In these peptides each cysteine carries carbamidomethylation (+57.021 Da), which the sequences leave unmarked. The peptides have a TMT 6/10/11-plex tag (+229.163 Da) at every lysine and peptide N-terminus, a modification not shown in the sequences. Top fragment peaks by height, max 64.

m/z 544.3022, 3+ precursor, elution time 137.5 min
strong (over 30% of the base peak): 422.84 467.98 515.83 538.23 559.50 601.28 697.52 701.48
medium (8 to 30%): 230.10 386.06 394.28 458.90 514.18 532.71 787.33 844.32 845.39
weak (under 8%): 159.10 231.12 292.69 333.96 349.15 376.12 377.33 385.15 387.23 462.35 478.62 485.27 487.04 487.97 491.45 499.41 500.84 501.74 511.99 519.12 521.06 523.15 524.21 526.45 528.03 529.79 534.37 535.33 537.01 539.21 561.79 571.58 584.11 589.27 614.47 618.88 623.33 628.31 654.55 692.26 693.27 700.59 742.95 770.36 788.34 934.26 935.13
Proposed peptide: GSIPIFWSQRPN (firm)
Mass error: +1.1 ppm
Protein's organism: Mus musculus
Stretches of unproven order: G1-I5, P11-N12
Peak labels: imm. W = 159.10 | y2 = 230.10 | y3 = 386.06 | y3 isotope = 387.23 | y6(2+) = 394.28 | b6(2+) = 422.84 | y7-H2O(2+) = 458.90 | y7(2+) = 467.98 | y4 = 514.18 | b7(2+) = 515.83 | p-H2O(3+) = 538.23 | b8(2+) = 559.50 | y5 = 601.28 | b9(2+) = 623.33 | b5 = 697.52 | b10(2+) = 701.48 | y6 = 787.33 | y6 isotope = 788.34 | b6 = 844.32 | b6 isotope = 845.39 | y7 = 934.26 | y7 isotope = 935.13

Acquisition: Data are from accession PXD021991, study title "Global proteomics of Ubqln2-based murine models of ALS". The study's record names Homo sapiens and Mus musculus. For digestion, trypsin was used. Fragmentation = CID. MS2 resolution: low (0.5 m/z tolerance).